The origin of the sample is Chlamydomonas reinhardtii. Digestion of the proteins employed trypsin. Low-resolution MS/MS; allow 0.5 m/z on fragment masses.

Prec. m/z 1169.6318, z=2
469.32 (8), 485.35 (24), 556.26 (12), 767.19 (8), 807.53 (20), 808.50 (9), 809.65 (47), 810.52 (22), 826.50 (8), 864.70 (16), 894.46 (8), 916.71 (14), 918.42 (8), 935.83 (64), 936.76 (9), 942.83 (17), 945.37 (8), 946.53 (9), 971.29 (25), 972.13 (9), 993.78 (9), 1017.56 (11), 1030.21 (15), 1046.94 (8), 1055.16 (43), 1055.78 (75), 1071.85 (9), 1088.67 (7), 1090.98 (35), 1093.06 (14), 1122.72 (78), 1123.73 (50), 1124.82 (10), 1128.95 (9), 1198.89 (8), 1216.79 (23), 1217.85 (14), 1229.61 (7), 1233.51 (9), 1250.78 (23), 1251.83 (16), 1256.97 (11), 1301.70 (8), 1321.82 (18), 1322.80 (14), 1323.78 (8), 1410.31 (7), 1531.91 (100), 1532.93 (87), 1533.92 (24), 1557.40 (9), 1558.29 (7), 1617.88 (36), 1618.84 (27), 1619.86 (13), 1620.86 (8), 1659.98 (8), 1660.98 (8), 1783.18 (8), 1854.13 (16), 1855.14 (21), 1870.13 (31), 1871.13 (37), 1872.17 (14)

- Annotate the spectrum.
  485.35 (y(5)+) | 826.50 (y(9)+) | 1122.72 (y(12)+) | 1250.78 (y(13)+) | 1321.82 (y(14)+) | 1531.91 (y(16)+) | 1659.98 (y(17)+) | 1870.13 (y(19)+) | 935.83 (y(19)++) | 971.29 (y(20)++) | 1055.16 (y(22)++) | 1090.98 (y(23)++) | 469.32 (b(6)+) | 807.53 (b(9)+) | 1017.56 (b(11)+) | 1088.67 (b(12)+) | 1216.79 (b(13)+) | 1783.18 (b(19)+) | 1854.13 (b(20)+) | 1198.89 (b(13)-H2O+) | 1123.73 (y(12)+ M+1) | 1217.85 (b(13)+ M+1) | 1251.83 (y(13)+ M+1) | 1322.80 (y(14)+ M+1) | 1532.93 (y(16)+ M+1) | 1660.98 (y(17)+ M+1) | 1855.14 (b(20)+ M+1) | 1871.13 (y(19)+ M+1)

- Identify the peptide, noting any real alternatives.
  SAAPAAPLQPLAQPQAQAAAPAAAR
Confidence in the match: very strong, 99%

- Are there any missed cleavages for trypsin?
  It has none.